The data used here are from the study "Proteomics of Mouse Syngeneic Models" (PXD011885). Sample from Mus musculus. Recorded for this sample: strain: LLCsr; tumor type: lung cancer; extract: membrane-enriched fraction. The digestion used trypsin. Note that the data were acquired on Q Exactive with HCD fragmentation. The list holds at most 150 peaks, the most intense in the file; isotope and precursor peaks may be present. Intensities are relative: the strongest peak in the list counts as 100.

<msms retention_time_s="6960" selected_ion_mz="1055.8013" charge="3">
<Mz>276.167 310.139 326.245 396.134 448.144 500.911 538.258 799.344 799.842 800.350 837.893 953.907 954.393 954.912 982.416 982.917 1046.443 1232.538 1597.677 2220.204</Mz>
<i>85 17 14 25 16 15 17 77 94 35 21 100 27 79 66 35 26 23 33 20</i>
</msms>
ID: GWSGNTWGGVSIGPPDPGPNGETYEDFDTR
Probability correct: 0.60
What each peak is:
mz,ion
276.167,y2
310.139,internal-PPD
538.258,y4
799.344,y14 2+
799.842,y14 2+ iso1
800.350,y14 2+ iso2
953.907,y17 2+
982.416,y18 2+
982.917,y18 2+ iso1
1046.443,y8
1597.677,y14